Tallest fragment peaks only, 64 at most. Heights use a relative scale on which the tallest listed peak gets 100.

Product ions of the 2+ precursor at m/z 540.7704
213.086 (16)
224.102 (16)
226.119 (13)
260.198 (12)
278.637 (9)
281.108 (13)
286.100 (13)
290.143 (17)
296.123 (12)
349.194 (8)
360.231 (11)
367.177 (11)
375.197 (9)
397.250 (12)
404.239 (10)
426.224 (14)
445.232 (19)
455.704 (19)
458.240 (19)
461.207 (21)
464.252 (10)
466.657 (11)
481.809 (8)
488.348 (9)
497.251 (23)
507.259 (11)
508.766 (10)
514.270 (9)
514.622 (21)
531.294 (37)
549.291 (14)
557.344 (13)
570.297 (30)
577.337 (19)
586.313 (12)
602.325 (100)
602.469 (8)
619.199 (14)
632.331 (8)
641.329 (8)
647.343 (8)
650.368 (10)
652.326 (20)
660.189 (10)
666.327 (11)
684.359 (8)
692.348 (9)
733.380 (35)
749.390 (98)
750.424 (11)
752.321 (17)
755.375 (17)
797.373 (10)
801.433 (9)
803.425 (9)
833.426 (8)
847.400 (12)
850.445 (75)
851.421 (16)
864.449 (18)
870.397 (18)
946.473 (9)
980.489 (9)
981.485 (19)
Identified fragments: 290.143 [y2 +DR] | 531.294 [y4 +QL] | 602.325 [y5 +A] | 749.390 [y6 +F] | 375.197 [y6²⁺] | 850.445 [y7 +T] | 514.270 [y4-NH3] | 833.426 [y7-NH3] | 213.086 [b2-H2O] | 461.207 [b4-H2O]
Top candidate: ETTFAQLDR
Probability: 0.99
Modified residues: none
Formula: C46H73N13O17
Intensity explained: 35%
Bond coverage: 5 of 8
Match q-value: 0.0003
From protein: 3-methylmercaptopropionyl-CoA ligase (CCNA_01017, A0A0H3C6Y6)
Species: Caulobacter vibrioides
Residues the ladder does not order: E1-T2, Q6-L7, D8-R9

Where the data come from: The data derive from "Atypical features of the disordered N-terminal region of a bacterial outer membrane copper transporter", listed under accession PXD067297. Species: Caulobacter vibrioides NA1000. Experimental condition: strain: NA1000; medium: PYE. Enzymatic digestion was performed using trypsin. Measurements were performed with timsTOF Pro as the instrument.